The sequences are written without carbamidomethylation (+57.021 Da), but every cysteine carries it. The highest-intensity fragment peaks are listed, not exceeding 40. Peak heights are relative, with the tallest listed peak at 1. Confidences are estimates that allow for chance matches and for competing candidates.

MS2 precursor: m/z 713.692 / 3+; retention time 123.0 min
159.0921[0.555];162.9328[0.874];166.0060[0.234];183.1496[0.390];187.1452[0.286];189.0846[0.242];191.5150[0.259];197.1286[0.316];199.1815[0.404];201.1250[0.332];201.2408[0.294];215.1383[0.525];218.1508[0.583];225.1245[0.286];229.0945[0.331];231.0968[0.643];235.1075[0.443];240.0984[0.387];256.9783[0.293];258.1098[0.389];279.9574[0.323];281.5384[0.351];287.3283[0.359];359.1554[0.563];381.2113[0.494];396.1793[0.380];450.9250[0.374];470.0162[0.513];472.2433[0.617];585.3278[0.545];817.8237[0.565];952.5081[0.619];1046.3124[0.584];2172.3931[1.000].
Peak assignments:
- 187.1452: a2
- 197.1286: b2-H2O
- 201.1250: y2-NH3
- 215.1383: b2
- 218.1508: y2
- 359.1554: internal TEQ
- 381.2113: y3
- 472.2433: b4
- 585.3278: b5
Plausible peptides:
* ITEQLIEAINNGDFEAYAK, fairly high, 90%
Calculated mass: 2138.0532 Da
Intensity explained: 28%
Backbone bonds with an ion: 5 of 18
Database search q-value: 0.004
Neutral mass: 2138.054 Da

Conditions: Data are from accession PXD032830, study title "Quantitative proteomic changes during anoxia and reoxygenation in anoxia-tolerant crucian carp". Experimental condition: organism: Carassius carassius. Protease for the digest: trypsin. Spectrometer: Q Exactive.